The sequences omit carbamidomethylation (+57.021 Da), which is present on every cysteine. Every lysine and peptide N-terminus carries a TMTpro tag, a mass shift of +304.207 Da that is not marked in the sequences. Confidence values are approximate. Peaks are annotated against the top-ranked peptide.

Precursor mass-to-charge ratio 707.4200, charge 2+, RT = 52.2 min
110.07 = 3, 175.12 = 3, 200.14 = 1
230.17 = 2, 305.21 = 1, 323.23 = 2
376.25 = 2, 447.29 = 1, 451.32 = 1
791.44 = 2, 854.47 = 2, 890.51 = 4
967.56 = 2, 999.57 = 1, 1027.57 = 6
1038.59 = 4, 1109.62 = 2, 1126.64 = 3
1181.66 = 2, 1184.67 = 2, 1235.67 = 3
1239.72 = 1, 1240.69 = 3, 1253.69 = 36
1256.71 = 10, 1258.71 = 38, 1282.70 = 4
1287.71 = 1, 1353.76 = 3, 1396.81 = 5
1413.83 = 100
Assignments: immonium H = 110.07; y1 = 175.12; whole tag = 305.21; b1 = 376.25; b2 = 447.29; b5 = 791.44; y7 = 854.47; b6 = 890.51; y8 = 967.56; a7 = 999.57; b7 = 1027.57; y9 = 1038.59; b8 = 1126.64; b9 = 1239.72; precursor = 1413.83
Interpretation: AALCAVHVIR, 90%
PTMs: only the fixed ones
Chemical formula: C56[13C]7H109N17[15N]2O15S
Mass error: +0.5 ppm
Matched intensity: 54%
Cleavages seen: 8 of 9
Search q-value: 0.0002
Protein match: AP-1 complex subunit gamma (Ap1g1, A0A8I5Y697)
Species: Rattus norvegicus
Observed mass: 1412.825 Da

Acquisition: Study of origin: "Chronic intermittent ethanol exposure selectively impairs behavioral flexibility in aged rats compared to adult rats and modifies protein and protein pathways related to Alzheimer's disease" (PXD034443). Species of origin: Rattus norvegicus. Digestion: trypsin. What were the spectra measured on? Q Exactive HF.